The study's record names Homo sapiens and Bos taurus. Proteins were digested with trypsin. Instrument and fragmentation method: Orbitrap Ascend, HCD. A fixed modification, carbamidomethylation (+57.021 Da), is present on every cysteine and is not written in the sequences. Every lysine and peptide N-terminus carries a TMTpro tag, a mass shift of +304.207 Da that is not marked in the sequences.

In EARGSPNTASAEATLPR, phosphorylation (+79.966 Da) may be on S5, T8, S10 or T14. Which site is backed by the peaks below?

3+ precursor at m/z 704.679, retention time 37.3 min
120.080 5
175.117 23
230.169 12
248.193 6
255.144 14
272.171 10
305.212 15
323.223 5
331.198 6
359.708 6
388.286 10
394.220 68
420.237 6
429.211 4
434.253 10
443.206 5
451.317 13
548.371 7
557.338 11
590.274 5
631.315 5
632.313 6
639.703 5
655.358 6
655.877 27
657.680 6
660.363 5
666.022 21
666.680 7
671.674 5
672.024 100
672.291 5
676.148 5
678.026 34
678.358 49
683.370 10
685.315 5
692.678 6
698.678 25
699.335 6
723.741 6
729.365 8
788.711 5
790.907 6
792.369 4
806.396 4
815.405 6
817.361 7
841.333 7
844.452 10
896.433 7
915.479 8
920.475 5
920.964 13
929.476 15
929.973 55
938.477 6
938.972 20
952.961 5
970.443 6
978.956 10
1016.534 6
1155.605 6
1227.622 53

Site: S5. Peptide: EARGS(ph)PNTASAEATLPR. The evidence from b5²⁺ at 443.206 and y12 at 1227.622 fits S5 and not T8. S5 accounts for y8 at 844.452, y9 at 915.479 and y12 at 1227.622, which S10 cannot do. The assignment to S5 agrees with y5 at 557.338, y8 at 844.452 and y12 at 1227.622, while the assignment to T14 does not.

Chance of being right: 99%
Peak identities:
175.117: y1
255.144: y2-NH3
272.171: y2
305.212: intact tag
331.198: b3²⁺
359.708: b4²⁺
394.220: b5-H3PO4²⁺
434.253: b1
443.206: b5²⁺
557.338: y5
590.274: b8-H2O²⁺
672.024: precursor-H3PO4³⁺
698.678: precursor-H2O³⁺
729.365: b12-H3PO4²⁺
790.907: y16-H3PO4²⁺
815.405: b14-H3PO4²⁺
844.452: y8
915.479: y9
920.475: b16-H3PO4²⁺
1016.534: y10
1227.622: y12